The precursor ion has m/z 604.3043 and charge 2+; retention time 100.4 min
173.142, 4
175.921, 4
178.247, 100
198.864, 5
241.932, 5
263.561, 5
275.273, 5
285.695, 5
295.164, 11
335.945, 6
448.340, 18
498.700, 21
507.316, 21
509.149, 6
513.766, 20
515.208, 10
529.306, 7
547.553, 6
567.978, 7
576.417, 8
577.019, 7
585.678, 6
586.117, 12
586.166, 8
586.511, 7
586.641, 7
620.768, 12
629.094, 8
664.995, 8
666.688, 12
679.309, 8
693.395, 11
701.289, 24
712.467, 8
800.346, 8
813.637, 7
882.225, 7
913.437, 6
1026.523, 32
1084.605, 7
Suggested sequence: EADGAAWVLLY
Estimated confidence: secure
PTMs: none
Precursor mass error: +1.6 ppm
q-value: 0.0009
Protein: Programmed cell death protein 7 (PDCD7, Q8N8D1)
Observed mass: 1206.594 Da
Stretches of unproven order: E1-A6, V8-L9
Ions assigned:
| m/z | ion |
|---|---|
| 1026.523 | b10 |
| 701.289 | b7 |
| 507.316 | y4 |
| 295.164 | y2 |
| 693.395 | y5 |
| 515.208 | b6 |
| 913.437 | b9 |

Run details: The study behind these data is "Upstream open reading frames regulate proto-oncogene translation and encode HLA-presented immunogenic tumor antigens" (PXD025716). The biological material was derived from Homo sapiens. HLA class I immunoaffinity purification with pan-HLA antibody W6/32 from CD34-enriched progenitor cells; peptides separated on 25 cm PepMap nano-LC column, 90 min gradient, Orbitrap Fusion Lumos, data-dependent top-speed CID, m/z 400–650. Recorded for this sample: material: CD34-enriched hematopoietic progenitor cells from mobilized blood; clinical group: benign (no hematological malignancy); extract: HLA class I peptides (W6/32 immunoaffinity); method: nano-LC-MS/MS, Orbitrap Fusion Lumos, CID, positive. Enzyme: none (no digestion step). Fragmentation was carried out by CID.